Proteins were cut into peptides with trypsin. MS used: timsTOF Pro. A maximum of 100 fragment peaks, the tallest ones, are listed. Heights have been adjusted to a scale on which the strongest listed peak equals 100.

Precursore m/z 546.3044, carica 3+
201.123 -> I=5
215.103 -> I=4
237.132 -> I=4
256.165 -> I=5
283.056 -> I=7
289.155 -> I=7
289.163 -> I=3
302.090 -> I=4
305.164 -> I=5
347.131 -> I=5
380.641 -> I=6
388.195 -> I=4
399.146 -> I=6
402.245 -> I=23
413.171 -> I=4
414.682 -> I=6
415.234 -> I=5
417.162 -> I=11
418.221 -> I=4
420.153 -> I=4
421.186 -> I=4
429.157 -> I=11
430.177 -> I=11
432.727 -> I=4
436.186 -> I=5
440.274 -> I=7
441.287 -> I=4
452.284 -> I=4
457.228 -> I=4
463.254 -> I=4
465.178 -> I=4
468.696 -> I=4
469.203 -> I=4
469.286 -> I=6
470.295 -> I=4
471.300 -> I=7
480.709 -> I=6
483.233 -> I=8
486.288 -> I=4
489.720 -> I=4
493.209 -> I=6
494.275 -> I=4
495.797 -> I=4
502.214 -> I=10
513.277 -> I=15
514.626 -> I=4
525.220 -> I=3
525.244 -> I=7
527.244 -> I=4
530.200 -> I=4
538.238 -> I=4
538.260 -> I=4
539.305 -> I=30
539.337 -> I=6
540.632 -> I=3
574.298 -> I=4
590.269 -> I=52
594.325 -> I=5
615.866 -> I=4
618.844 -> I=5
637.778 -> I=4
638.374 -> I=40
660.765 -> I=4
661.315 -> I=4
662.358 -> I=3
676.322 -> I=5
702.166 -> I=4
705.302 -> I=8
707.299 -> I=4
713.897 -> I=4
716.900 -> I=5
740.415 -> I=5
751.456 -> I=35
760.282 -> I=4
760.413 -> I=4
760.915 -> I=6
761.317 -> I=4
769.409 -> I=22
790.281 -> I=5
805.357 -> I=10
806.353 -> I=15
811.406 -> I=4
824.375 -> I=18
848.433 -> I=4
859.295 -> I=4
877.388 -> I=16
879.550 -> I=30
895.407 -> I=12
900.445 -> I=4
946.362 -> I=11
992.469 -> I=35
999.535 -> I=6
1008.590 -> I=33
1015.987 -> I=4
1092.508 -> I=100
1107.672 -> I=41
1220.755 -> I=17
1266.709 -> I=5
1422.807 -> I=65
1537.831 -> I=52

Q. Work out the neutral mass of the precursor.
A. The expression (m/z − 1.00728) × 3 evaluates to 1635.891 Da.

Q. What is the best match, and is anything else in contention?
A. VDSDIVEKLVHINR
Assignment confidence: high, 99%

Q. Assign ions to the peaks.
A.
289.163 → y2
402.245 → y3
539.305 → y4
638.374 → y5
751.456 → y6
879.550 → y7
440.274 → y7^2
1008.590 → y8
1107.672 → y9
1220.755 → y10
1422.807 → y12
1537.831 → y13
215.103 → b2
417.162 → b4
999.535 → b9
495.797 → y8-H2O^2
760.413 → y13-H2O^2
760.915 → y13-NH3^2
399.146 → b4-H2O
540.632 → p-NH3^3
237.132 → int VH
457.228 → int DIVE
470.295 → int IVEK

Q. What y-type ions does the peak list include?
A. y2, y3, y4, y5, y6, y7, y8, y9, y10, y12 and y13.

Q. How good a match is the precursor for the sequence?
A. Expected m/z 546.3054; deviation -1.9 ppm.

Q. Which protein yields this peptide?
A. Small ribosomal subunit protein uS5 (rpsE, B8H4F1), residues 27 to 40.

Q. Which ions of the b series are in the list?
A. b2, b4 and b9.